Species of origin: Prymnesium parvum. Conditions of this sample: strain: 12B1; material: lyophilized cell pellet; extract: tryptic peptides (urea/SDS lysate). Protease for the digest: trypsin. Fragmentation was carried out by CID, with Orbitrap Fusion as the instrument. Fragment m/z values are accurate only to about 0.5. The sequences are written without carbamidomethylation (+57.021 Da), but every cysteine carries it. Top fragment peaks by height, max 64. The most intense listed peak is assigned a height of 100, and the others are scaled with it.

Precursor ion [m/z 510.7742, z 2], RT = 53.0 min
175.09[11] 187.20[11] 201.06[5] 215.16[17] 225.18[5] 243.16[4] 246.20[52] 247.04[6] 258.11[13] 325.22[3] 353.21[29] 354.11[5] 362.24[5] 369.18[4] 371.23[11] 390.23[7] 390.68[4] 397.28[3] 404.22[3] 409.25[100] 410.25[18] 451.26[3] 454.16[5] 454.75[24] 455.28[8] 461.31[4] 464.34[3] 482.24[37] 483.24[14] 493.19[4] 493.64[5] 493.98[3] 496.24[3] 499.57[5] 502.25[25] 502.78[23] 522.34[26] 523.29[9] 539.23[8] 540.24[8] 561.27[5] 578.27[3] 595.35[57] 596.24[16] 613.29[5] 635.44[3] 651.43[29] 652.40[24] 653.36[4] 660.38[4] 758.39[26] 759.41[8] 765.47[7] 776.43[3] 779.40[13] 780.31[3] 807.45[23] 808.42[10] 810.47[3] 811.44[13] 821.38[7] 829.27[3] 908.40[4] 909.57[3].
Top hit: IPSALGYGSR 0.98
Molecular formula: C45H73N13O14; Precursor error: -6.0 ppm; Share of listed intensity explained: 8%; Bonds covered: 4 of 9; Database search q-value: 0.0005; Protein match: peptidylprolyl isomerase (AB1Y20_007591, A0AB34IWH7); Protein positions: 163-172; Species: Prymnesium parvum; Neutral mass: 1019.534 Da
Fragment annotation: 175.09 -> y1, 362.24 -> y7++, 810.47 -> y8, 369.18 -> b4, 482.24 -> y4 or b5, 539.23 -> y5 or b6